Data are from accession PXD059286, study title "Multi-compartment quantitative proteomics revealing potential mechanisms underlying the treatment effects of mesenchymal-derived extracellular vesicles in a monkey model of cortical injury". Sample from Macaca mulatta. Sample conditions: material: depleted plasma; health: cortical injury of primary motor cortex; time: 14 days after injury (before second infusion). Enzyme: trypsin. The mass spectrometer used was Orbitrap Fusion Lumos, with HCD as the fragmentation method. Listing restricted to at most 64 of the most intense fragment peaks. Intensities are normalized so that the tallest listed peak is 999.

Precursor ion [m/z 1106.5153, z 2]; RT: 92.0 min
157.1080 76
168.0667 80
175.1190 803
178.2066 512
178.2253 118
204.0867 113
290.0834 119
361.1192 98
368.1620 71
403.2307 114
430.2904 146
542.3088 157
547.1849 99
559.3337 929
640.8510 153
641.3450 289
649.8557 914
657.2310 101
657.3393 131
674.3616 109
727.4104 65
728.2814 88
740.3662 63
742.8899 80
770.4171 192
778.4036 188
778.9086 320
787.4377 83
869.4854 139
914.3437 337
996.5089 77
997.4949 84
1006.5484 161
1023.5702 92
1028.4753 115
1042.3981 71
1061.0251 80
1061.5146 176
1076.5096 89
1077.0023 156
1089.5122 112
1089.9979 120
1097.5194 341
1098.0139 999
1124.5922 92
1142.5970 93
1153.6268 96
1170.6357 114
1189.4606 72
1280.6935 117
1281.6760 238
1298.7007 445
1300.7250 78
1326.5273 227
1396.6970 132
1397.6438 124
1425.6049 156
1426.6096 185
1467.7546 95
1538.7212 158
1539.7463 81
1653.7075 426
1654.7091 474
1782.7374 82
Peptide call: YGFC[Carbamidomethyl]EAADQFHVLDEVRR
Conf.: 99%
Chemical formula: C97H142N28O30S | Precursor mass error: -0.3 ppm | Share of listed intensity explained: 78% | Cleavages seen: 12 of 17 | Source protein: Complement component C8 gamma chain (C8G, F7GRA6) | Residues: 185-202 | Protein's organism: Macaca mulatta
Fragment assignments: y1-H2O at 157.1080; y1 at 175.1190; internal C[Carbamidomethyl]E at 290.0834; internal C[Carbamidomethyl]EA at 361.1192; b3 at 368.1620; y3 at 430.2904; y4-NH3 at 542.3088; y4 at 559.3337; y10-H2O++ at 640.8510; y10-NH3++ at 641.3450; y10++ at 649.8557; b5 at 657.2310; y5-NH3 at 657.3393; y5 at 674.3616; b6 at 728.2814; y12++ at 742.8899; y6-NH3 at 770.4171; y13++ at 778.4036; y13++ isotope at 778.9086; y6 at 787.4377; y7-NH3 at 869.4854; b8 at 914.3437; y8-NH3 at 1006.5484; y8 at 1023.5702; b9 at 1042.3981; prec-H2O++ at 1097.5194; prec-NH3++ at 1098.0139; y9-NH3 at 1153.6268; y9 at 1170.6357; b10 at 1189.4606; y10-H2O at 1280.6935; y10-NH3 at 1281.6760; y10 at 1298.7007; b11 at 1326.5273; y11-NH3 at 1396.6970; b12 at 1425.6049; b12 isotope at 1426.6096; y12-NH3 at 1467.7546; b14 at 1653.7075; b14 isotope at 1654.7091; b15 at 1782.7374